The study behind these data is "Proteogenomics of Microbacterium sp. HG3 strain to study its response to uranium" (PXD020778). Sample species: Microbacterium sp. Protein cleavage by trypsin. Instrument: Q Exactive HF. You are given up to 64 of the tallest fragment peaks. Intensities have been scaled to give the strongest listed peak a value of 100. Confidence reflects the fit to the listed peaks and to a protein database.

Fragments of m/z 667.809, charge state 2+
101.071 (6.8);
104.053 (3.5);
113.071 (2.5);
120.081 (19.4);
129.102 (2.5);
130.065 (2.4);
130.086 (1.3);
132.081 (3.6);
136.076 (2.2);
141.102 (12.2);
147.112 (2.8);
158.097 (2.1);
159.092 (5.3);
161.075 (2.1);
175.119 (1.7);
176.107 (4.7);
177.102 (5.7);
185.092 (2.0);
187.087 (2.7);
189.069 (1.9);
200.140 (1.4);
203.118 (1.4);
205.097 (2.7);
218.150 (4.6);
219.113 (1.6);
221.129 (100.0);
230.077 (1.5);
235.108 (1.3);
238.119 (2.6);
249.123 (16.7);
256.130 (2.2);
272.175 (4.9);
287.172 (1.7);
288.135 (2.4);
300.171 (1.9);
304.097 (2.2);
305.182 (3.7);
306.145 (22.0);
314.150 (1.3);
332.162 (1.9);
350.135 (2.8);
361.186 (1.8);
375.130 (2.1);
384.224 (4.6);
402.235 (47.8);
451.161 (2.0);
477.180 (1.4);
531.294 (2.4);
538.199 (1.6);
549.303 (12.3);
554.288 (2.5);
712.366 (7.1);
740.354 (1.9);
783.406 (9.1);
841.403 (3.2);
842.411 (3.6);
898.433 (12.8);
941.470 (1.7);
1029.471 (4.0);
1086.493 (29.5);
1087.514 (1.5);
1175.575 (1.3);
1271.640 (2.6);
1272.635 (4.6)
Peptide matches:
1. TFGMDAYFPSAK (99%)
PTMs: none | Chemical formula: C62H87N13O18S | Share of listed intensity explained: 80% | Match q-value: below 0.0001
Peaks accounted for: 221.129 (a2), 402.235 (y4), 1086.493 (y10), 306.145 (b3), 120.081 (immonium F), 249.123 (b2), 898.433 (y8), 549.303 (y5), 783.406 (y7), 712.366 (y6), 177.102 (int. FG-CO), 218.150 (y2), 384.224 (y4-H2O), 1029.471 (y9), 305.182 (y3), 104.053 (immonium M), 147.112 (y1), 350.135 (int. DAY), 205.097 (int. FG), 238.119 (int. PSA-H2O), 129.102 (y1-H2O), 531.294 (y5-H2O), 288.135 (b3-H2O), 256.130 (int. PSA), 304.097 (int. GMD), 136.076 (immonium Y), 161.075 (int. GM-CO), 185.092 (int. PS), 332.162 (int. FPS), 189.069 (int. GM), 287.172 (y3-H2O), 200.140 (y2-H2O), 314.150 (int. FPS-H2O), 130.086 (y1-NH3), 235.108 (int. AY)